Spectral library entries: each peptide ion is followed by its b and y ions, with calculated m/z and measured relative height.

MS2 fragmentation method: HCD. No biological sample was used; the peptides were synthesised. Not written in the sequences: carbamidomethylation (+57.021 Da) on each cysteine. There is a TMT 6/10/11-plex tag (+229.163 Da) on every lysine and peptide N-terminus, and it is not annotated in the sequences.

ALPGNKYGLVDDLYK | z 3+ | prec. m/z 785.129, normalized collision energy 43
mz=301.207; y=100; assignment=b1
mz=376.276; y=29; assignment=y1
mz=384.229; y=2; assignment=y4(2+)
mz=414.291; y=40; assignment=b2
mz=520.337; y=4; assignment=b6(2+)
mz=539.339; y=15; assignment=y2
mz=568.366; y=2; assignment=b4
mz=601.869; y=2; assignment=b7(2+)
mz=630.379; y=5; assignment=b8(2+)
mz=652.423; y=14; assignment=y3
mz=682.409; y=4; assignment=b5
mz=686.921; y=3; assignment=b9(2+)
mz=767.450; y=8; assignment=y4
mz=793.969; y=2; assignment=b11(2+)
mz=851.482; y=5; assignment=b12(2+)
mz=882.477; y=5; assignment=y5
mz=970.548; y=2; assignment=y13(2+)
mz=981.545; y=3; assignment=y6
mz=1151.651; y=3; assignment=y8
mz=1314.714; y=1; assignment=y9

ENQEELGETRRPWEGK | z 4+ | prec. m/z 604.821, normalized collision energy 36
mz=359.213; y=15; assignment=b1
mz=376.276; y=12; assignment=y1
mz=386.563; y=3; assignment=y7(3+)
mz=420.245; y=67; assignment=y8(3+)
mz=423.240; y=8; assignment=y5(2+)
mz=433.297; y=42; assignment=y2
mz=463.260; y=2; assignment=y9(3+)
mz=473.256; y=24; assignment=b2
mz=482.267; y=5; assignment=y10(3+)
mz=501.290; y=9; assignment=y6(2+)
mz=519.961; y=100; assignment=y11(3+)
mz=524.604; y=14; assignment=b11(3+)
mz=562.340; y=21; assignment=y3
mz=562.976; y=42; assignment=y12(3+)
mz=601.314; y=49; assignment=b3
mz=605.990; y=2; assignment=y13(3+)
mz=618.981; y=1; assignment=b13(3+)
mz=629.865; y=7; assignment=y8(2+)
mz=648.676; y=4; assignment=y14(3+)
mz=661.996; y=13; assignment=b14(3+)
mz=681.003; y=7; assignment=b15(3+)
mz=686.690; y=21; assignment=y15(3+)
mz=694.386; y=3; assignment=y9(2+)
mz=708.352; y=5; assignment=b10(2+)
mz=722.897; y=13; assignment=y10(2+)
mz=730.357; y=63; assignment=b4
mz=779.439; y=10; assignment=y11(2+)
mz=786.402; y=8; assignment=b11(2+)
mz=843.960; y=3; assignment=y12(2+)
mz=845.472; y=23; assignment=y5
mz=859.399; y=74; assignment=b5
mz=908.481; y=2; assignment=y13(2+)
mz=972.484; y=5; assignment=b6
mz=1029.505; y=5; assignment=b7
mz=1158.548; y=12; assignment=b8

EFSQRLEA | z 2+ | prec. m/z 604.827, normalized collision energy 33
mz=219.098; y=6; assignment=y2
mz=332.182; y=4; assignment=y3
mz=352.190; y=8; assignment=y6(2+)
mz=359.213; y=38; assignment=b1
mz=439.240; y=62; assignment=b5(2+)
mz=488.283; y=19; assignment=y4
mz=495.782; y=12; assignment=b6(2+)
mz=506.281; y=23; assignment=b2
mz=560.303; y=100; assignment=b7(2+)
mz=593.313; y=25; assignment=b3
mz=616.341; y=4; assignment=y5
mz=703.373; y=8; assignment=y6
mz=721.372; y=15; assignment=b4
mz=850.442; y=33; assignment=y7

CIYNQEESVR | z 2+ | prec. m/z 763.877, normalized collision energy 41
mz=175.119; y=82; assignment=y1
mz=274.187; y=11; assignment=y2
mz=361.219; y=42; assignment=y3
mz=390.201; y=100; assignment=b1
mz=490.262; y=30; assignment=y4
mz=503.285; y=70; assignment=b2
mz=619.305; y=8; assignment=y5
mz=666.348; y=48; assignment=b3
mz=747.363; y=8; assignment=y6
mz=780.391; y=40; assignment=b4
mz=861.406; y=13; assignment=y7
mz=908.450; y=21; assignment=b5
mz=1024.469; y=24; assignment=y8
mz=1037.492; y=15; assignment=b6
mz=1137.553; y=15; assignment=y9
mz=1166.535; y=7; assignment=b7
mz=1253.567; y=4; assignment=b8

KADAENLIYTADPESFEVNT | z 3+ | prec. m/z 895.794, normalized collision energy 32
mz=120.066; y=1; assignment=y1
mz=234.108; y=7; assignment=y2
mz=333.177; y=3; assignment=y3
mz=387.250; y=6; assignment=b3(2+)
mz=487.290; y=3; assignment=b5(2+)
mz=544.311; y=18; assignment=b6(2+)
mz=600.853; y=53; assignment=b7(2+)
mz=657.395; y=61; assignment=b8(2+)
mz=738.927; y=32; assignment=b9(2+)
mz=773.492; y=4; assignment=b3
mz=789.451; y=17; assignment=b10(2+)
mz=824.969; y=7; assignment=b11(2+)
mz=882.483; y=100; assignment=b12(2+)
mz=973.572; y=1; assignment=b5
mz=995.530; y=7; assignment=b14(2+)
mz=1039.046; y=3; assignment=b15(2+)
mz=1087.615; y=2; assignment=b6
mz=1177.102; y=3; assignment=b17(2+)
mz=1200.699; y=5; assignment=b7
mz=1313.783; y=8; assignment=b8
mz=1476.846; y=2; assignment=b9
mz=1648.931; y=1; assignment=b11
mz=1763.958; y=2; assignment=b12

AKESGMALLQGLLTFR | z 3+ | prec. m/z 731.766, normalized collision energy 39
mz=175.119; y=21; assignment=y1
mz=301.207; y=4; assignment=b1
mz=322.187; y=5; assignment=y2
mz=329.736; y=5; assignment=b2(2+)
mz=394.258; y=17; assignment=b3(2+)
mz=423.235; y=7; assignment=y3
mz=437.774; y=10; assignment=b4(2+)
mz=466.284; y=18; assignment=b5(2+)
mz=531.805; y=50; assignment=b6(2+)
mz=536.319; y=8; assignment=y4
mz=567.323; y=100; assignment=b7(2+)
mz=623.865; y=84; assignment=b8(2+)
mz=649.403; y=5; assignment=y5
mz=680.407; y=35; assignment=b9(2+)
mz=706.425; y=30; assignment=y6
mz=744.436; y=19; assignment=b10(2+)
mz=772.947; y=30; assignment=b11(2+)
mz=787.508; y=2; assignment=b3
mz=829.489; y=9; assignment=b12(2+)
mz=834.483; y=27; assignment=y7
mz=886.031; y=2; assignment=b13(2+)
mz=931.561; y=2; assignment=b5
mz=947.045; y=5; assignment=y15(2+)
mz=947.567; y=24; assignment=y8
mz=1010.089; y=4; assignment=b15(2+)
mz=1060.651; y=9; assignment=y9
mz=1062.602; y=3; assignment=b6
mz=1131.688; y=6; assignment=y10
mz=1133.639; y=5; assignment=b7
mz=1246.723; y=3; assignment=b8
mz=1262.729; y=2; assignment=y11
mz=1319.750; y=2; assignment=y12
mz=1359.807; y=2; assignment=b9
mz=1406.782; y=3; assignment=y13

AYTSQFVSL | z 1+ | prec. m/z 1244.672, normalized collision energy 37
mz=219.134; y=1; assignment=y2
mz=301.207; y=100; assignment=b1
mz=464.271; y=77; assignment=b2
mz=565.318; y=56; assignment=b3
mz=652.350; y=46; assignment=b4
mz=780.409; y=84; assignment=b5
mz=927.477; y=33; assignment=b6
mz=1026.546; y=7; assignment=b7
mz=1113.578; y=2; assignment=b8

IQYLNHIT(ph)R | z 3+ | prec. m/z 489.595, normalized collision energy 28
mz=175.119; y=14; assignment=y1
mz=303.642; y=3; assignment=y4(2+)
mz=343.254; y=11; assignment=b1
mz=469.217; y=3; assignment=y3
mz=471.313; y=78; assignment=b2
mz=499.785; y=29; assignment=b6(2+)
mz=556.327; y=5; assignment=b7(2+)
mz=634.376; y=100; assignment=b3
mz=720.319; y=7; assignment=y5
mz=747.460; y=27; assignment=b4
mz=861.503; y=32; assignment=b5

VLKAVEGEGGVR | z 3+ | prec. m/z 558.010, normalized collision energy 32
mz=175.119; y=55; assignment=y1
mz=329.239; y=23; assignment=b1
mz=388.230; y=55; assignment=y4
mz=400.294; y=21; assignment=b3(2+)
mz=435.812; y=28; assignment=b4(2+)
mz=442.323; y=8; assignment=b2
mz=485.347; y=38; assignment=b5(2+)
mz=517.273; y=3; assignment=y5
mz=549.868; y=52; assignment=b6(2+)
mz=574.294; y=29; assignment=y6
mz=578.379; y=18; assignment=b7(2+)
mz=615.854; y=20; assignment=y10(2+)
mz=642.900; y=88; assignment=b8(2+)
mz=671.411; y=19; assignment=b9(2+)
mz=672.396; y=58; assignment=y11(2+)
mz=699.922; y=100; assignment=b10(2+)
mz=703.337; y=22; assignment=y7
mz=749.456; y=57; assignment=b11(2+)
mz=802.405; y=14; assignment=y8
mz=873.442; y=16; assignment=y9

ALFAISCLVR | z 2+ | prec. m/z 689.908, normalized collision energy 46
mz=175.119; y=100; assignment=y1
mz=274.187; y=8; assignment=y2
mz=301.207; y=70; assignment=b1
mz=387.271; y=6; assignment=y3
mz=414.291; y=50; assignment=b2
mz=547.302; y=6; assignment=y4
mz=561.360; y=62; assignment=b3
mz=632.397; y=99; assignment=b4
mz=634.334; y=8; assignment=y5
mz=745.481; y=22; assignment=b5
mz=747.418; y=5; assignment=y6
mz=818.455; y=10; assignment=y7
mz=832.513; y=16; assignment=b6
mz=965.524; y=10; assignment=y8
mz=992.544; y=3; assignment=b7
mz=1078.608; y=4; assignment=y9

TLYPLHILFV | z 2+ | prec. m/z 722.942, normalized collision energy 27
mz=265.155; y=4; assignment=y2
mz=378.239; y=1; assignment=y3
mz=477.784; y=100; assignment=b6(2+)
mz=491.323; y=1; assignment=y4
mz=534.326; y=84; assignment=b7(2+)
mz=590.868; y=71; assignment=b8(2+)
mz=607.365; y=5; assignment=b3
mz=628.382; y=2; assignment=y5
mz=664.402; y=30; assignment=b9(2+)
mz=817.502; y=18; assignment=b5
mz=954.561; y=5; assignment=b6
mz=1067.645; y=1; assignment=b7